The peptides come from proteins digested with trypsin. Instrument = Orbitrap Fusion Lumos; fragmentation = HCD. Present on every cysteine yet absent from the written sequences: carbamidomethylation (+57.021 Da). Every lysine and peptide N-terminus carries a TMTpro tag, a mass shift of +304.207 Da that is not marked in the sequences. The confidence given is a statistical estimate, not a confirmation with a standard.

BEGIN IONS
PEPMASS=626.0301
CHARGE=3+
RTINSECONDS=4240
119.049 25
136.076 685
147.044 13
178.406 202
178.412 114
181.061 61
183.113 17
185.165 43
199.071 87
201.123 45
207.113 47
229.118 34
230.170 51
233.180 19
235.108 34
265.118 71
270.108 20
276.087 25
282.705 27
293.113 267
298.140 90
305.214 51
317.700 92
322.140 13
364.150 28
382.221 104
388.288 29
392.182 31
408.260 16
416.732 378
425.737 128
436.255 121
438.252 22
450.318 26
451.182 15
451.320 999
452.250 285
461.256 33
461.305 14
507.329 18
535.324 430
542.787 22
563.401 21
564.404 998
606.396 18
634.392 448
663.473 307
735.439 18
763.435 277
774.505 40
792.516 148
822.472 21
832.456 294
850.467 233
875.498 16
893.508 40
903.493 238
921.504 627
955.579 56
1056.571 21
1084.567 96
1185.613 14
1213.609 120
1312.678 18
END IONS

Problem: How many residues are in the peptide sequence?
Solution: Peptide length = 11 residues.

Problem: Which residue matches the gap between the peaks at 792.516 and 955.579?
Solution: The spacing comes out at 163.063. That corresponds to tyrosine (Y), residue mass 163.063.

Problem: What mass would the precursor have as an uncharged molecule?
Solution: 1875.068 Da [(m/z − 1.00728) × 3].

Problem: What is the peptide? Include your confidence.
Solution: MVVESAYEVIK - 99%

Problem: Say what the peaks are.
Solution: {"451.32": "y1+", "564.40": "y2+", "282.71": "y2++", "663.47": "y3+", "792.52": "y4+", "955.58": "y5+", "436.26": "b1+", "535.32": "b2+", "634.39": "b3+", "763.44": "b4+", "850.47": "b5+", "921.50": "b6+", "1084.57": "b7+", "1213.61": "b8+", "1312.68": "b9+", "774.51": "y4-H2O+", "832.46": "b5-H2O+", "903.49": "b6-H2O+", "408.26": "a1+", "507.33": "a2+", "606.40": "a3+", "735.44": "a4+", "822.47": "a5+", "893.51": "a6+", "1056.57": "a7+", "1185.61": "a8+", "201.12": "int(VE-CO)", "207.11": "int(AY-CO)", "229.12": "int(VE)", "235.11": "int(AY)", "265.12": "int(YE-CO)", "293.11": "int(YE)", "322.14": "int(SAY)", "364.15": "int(AYE)", "392.18": "int(YEV)", "451.18": "int(ESAY)", "136.08": "Imm-Y", "305.21": "cleaved tag"}

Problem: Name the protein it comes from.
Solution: L-lactate dehydrogenase B chain (LDHB, P07195), residues 234 to 244.

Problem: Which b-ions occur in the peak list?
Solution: b1, b2, b3, b4, b5, b6, b7, b8 and b9.

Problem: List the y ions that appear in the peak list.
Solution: y1, y2, y3, y4 and y5.

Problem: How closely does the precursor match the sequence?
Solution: The calculated value is m/z 626.0297, and the resulting error is +0.6 ppm.